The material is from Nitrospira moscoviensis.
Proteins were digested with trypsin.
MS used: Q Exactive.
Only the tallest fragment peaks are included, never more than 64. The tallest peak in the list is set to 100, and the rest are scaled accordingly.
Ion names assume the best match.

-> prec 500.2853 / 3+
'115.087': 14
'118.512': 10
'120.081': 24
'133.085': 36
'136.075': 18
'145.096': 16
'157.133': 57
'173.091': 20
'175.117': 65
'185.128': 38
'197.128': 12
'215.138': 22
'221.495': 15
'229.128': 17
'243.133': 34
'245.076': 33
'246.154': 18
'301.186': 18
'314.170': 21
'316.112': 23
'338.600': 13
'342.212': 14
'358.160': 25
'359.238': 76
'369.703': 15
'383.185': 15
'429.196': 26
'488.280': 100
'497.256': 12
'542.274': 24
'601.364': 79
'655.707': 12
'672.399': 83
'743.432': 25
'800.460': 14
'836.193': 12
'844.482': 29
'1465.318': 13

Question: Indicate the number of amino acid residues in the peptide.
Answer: The peptide has 14 residues.

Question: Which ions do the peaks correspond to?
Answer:
145.096  int(TA-CO)
157.133  a2
173.091  int(TA)
175.117  y1
185.128  b2
197.128  int(LT-H2O)
215.138  int(LT)
229.128  y2-NH3
243.133  int(EL)
245.076  int(DE)
246.154  y2
301.186  y5++
314.170  int(ALE)
316.112  int(ADE)
342.212  y3-NH3
358.160  int(DEL)
359.238  y3
429.196  b4
488.280  y4
542.274  b5
601.364  y5
672.399  y6
743.432  y7
844.482  y8

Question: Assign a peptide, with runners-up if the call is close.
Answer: LADELLTAALELAR (very strong)

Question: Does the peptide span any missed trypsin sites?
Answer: No missed sites.

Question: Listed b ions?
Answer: b2, b4 and b5.